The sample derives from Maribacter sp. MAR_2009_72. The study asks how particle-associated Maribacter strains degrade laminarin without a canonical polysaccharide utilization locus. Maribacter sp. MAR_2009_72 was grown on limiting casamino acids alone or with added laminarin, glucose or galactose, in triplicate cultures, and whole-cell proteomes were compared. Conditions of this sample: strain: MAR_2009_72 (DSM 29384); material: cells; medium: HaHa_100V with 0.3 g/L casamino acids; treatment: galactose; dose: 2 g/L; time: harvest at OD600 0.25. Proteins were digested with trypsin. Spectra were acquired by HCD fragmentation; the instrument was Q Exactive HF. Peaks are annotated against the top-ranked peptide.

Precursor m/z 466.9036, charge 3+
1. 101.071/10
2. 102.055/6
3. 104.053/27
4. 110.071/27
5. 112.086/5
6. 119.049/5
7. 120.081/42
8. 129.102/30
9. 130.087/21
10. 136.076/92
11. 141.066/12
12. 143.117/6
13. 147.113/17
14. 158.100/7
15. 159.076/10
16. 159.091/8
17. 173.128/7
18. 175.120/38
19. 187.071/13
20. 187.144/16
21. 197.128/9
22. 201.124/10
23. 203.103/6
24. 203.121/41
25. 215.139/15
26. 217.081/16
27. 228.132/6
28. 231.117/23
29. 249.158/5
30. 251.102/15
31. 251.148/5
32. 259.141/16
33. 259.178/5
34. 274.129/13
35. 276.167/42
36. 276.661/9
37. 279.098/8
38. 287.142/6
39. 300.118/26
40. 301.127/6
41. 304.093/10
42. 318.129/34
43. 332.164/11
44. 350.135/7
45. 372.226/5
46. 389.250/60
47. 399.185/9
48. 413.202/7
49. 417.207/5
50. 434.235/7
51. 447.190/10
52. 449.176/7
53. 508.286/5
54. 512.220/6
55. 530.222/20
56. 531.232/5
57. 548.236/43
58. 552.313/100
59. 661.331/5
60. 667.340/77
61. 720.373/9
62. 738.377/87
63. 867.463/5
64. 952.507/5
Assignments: 175.120 (y1 +R); 276.167 (y2 +T); 389.250 (y3 +L); 552.313 (y4 +Y); 276.661 (y4^2+); 667.340 (y5 +D); 738.377 (y6 +A); 952.507 (y8 +TI); 231.117 (b2 +MV); 332.164 (b3 +T); 447.190 (b4 +D); 548.236 (b5 +T); 259.141 (y2-NH3); 372.226 (y3-NH3); 720.373 (y6-H2O); 530.222 (b5-H2O); 203.121 (a2); 159.076 (internal AD-CO); 173.128 (internal VT-CO); 187.071 (internal AD); 187.144 (internal TI-CO); 197.128 (internal TI-H2O); 201.124 (internal VT); 215.139 (internal TI); 217.081 (internal TD); 251.102 (internal DY-CO); 279.098 (internal DY); 300.118 (internal TDT-H2O); 318.129 (internal TDT); 350.135 (internal ADY); 104.053 (immonium M); 112.086 (immonium R-NH3); 136.076 (immonium Y)
Peptide call: MVTDTIADYLTR, probability 99%
Error: +2.1 ppm; Share of listed intensity explained: 74%; Cleavages seen: 10 of 11; Order taken from the database: M1-V2